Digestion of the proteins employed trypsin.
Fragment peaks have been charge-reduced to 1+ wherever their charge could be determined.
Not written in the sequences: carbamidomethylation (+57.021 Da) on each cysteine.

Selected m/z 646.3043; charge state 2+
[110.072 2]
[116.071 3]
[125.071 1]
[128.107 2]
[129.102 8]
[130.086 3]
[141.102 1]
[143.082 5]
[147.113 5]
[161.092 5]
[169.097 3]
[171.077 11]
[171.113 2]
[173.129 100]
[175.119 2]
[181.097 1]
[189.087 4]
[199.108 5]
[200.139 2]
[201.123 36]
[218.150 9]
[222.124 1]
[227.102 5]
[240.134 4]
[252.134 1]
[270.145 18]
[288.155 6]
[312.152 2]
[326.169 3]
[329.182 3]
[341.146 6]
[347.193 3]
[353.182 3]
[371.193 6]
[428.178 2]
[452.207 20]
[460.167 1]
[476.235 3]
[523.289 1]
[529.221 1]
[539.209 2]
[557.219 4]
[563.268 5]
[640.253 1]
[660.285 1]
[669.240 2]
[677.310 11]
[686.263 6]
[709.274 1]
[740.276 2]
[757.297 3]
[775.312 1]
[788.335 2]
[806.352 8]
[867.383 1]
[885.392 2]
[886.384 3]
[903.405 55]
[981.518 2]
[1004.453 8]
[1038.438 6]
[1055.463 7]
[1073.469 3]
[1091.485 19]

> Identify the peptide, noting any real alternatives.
{"SLSTPENSEEAK": "high, 99%"}

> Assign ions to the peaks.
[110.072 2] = ?
[116.071 3] = ?
[125.071 1] = ?
[128.107 2] = ?
[129.102 8] = y1-18
[130.086 3] = y1-17
[141.102 1] = ?
[143.082 5] = ?
[147.113 5] = y1
[161.092 5] = internal ST-28
[169.097 3] = ?
[171.077 11] = internal ST-18
[171.113 2] = internal TP-28
[173.129 100] = a2
[175.119 2] = ?
[181.097 1] = internal TP-18
[189.087 4] = internal ST
[199.108 5] = internal TP
[200.139 2] = y2-18
[201.123 36] = b2
[218.150 9] = y2
[222.124 1] = ?
[227.102 5] = internal PE
[240.134 4] = ?
[252.134 1] = ?
[270.145 18] = b3-18
[288.155 6] = b3
[312.152 2] = ?
[326.169 3] = ?
[329.182 3] = y3-18
[341.146 6] = internal PEN
[347.193 3] = y3
[353.182 3] = ?
[371.193 6] = b4-18
[428.178 2] = internal PENS
[452.207 20] = y8^2
[460.167 1] = internal ENSE
[476.235 3] = y4
[523.289 1] = ?
[529.221 1] = ?
[539.209 2] = ?
[557.219 4] = internal PENSE
[563.268 5] = y5
[640.253 1] = ?
[660.285 1] = y6-17
[669.240 2] = ?
[677.310 11] = y6
[686.263 6] = internal PENSEE
[709.274 1] = ?
[740.276 2] = ?
[757.297 3] = ?
[775.312 1] = ?
[788.335 2] = y7-18
[806.352 8] = y7
[867.383 1] = ?
[885.392 2] = y8-18
[886.384 3] = y8-17
[903.405 55] = y8
[981.518 2] = ?
[1004.453 8] = y9
[1038.438 6] = ?
[1055.463 7] = ?
[1073.469 3] = y10-18
[1091.485 19] = y10

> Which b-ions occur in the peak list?
b2 and b3.

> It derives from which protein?
Serine/arginine repetitive matrix protein 2 (LOC118270277, A0A9R0EKP6, Spodoptera frugiperda), residues 608 to 619; number of other genes with the same peptide: 1.

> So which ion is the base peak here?
The peak at m/z 173.129 belongs to a2, i.e. the first 2 residues (SL), charge 1+, minus CO.

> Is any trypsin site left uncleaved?
None were missed.